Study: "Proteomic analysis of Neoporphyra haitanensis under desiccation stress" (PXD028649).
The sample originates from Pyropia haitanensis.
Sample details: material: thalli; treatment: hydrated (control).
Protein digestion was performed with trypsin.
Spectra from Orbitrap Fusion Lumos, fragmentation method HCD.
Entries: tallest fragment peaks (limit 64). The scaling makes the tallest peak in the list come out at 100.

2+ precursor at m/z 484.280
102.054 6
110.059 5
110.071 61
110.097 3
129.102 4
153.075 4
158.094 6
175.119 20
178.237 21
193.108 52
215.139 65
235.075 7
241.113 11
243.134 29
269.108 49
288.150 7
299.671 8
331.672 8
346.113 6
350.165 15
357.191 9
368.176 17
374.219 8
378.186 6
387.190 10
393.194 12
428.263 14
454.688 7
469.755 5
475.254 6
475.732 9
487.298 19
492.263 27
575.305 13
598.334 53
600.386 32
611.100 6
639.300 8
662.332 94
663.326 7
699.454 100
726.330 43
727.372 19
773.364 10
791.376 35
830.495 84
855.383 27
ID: HMVILAQR
Probability correct: 99%
Mods: none
Chemical formula: C42H74N14O10S
Intensity explained: 40%
Measured neutral mass: 966.545 Da
What each peak is:
102.054 6 none
110.059 5 none
110.071 61 immonium H
110.097 3 none
129.102 4 none
153.075 4 none
158.094 6 y1-NH3
175.119 20 y1
178.237 21 none
193.108 52 none
215.139 65 none
235.075 7 none
241.113 11 a2
243.134 29 none
269.108 49 b2
288.150 7 none
299.671 8 none
331.672 8 none
346.113 6 none
350.165 15 b3-H2O
357.191 9 y3-NH3
368.176 17 b3
374.219 8 y3
378.186 6 none
387.190 10 none
393.194 12 none
428.263 14 none
454.688 7 none
469.755 5 none
475.254 6 none
475.732 9 none
487.298 19 y4
492.263 27 none
575.305 13 none
598.334 53 none
600.386 32 y5
611.100 6 none
639.300 8 none
662.332 94 none
663.326 7 none
699.454 100 y6
726.330 43 none
727.372 19 none
773.364 10 none
791.376 35 none
830.495 84 y7
855.383 27 none